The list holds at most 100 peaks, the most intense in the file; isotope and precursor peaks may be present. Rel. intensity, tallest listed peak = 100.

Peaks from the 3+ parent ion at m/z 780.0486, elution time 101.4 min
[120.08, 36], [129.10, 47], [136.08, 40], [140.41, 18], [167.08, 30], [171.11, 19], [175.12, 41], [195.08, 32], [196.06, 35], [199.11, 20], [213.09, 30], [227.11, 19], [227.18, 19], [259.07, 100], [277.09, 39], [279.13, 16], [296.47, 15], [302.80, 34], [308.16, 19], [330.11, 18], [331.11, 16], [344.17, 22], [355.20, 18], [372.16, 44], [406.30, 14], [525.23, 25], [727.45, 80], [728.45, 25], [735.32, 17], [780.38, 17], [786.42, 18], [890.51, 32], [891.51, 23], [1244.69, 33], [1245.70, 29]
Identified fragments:
175.12 → y1 +R
727.45 → y6
890.51 → y7 +Y
1244.69 → y10 +PEK
277.09 → b2 +EM[+15.9949]
213.09 → b2-CH4SO
259.07 → b2-H2O
372.16 → b3-H2O
227.18 → internal LL
355.20 → internal PEK
136.08 → imm(Y)
728.45 → y6 iso1
891.51 → y7 iso1
1245.70 → y10 iso1
Top hit: EM[+15.9949]LLEAM[+15.9949]EDPEKYPQLTIR
Posterior probability: 90%
Alternative assignments: none found
Precursor error: +0.3 ppm
Explained intensity: 53%
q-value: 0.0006
Protein: Formate acetyltransferase (pflB, B4EV98)
Position in protein: 714-732
Taxon: Proteus mirabilis
Measured neutral mass: 2337.124 Da
Order not shown by the fragments: E1-M2, L3-D9, P10-K12, P14-I18

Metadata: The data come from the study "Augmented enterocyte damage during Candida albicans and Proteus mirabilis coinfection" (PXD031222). Species in the dataset: Candida albicans and Proteus mirabilis HI4320. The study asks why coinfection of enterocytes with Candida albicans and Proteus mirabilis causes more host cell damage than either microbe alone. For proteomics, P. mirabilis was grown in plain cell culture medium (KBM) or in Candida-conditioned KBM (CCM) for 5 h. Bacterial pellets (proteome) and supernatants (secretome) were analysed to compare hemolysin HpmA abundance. Experimental condition: strain: HI4320; medium: KBM cell culture medium; treatment: none (unconditioned medium); time: 5 h. Proteins were cut into peptides with trypsin. Measured on Q Exactive HF.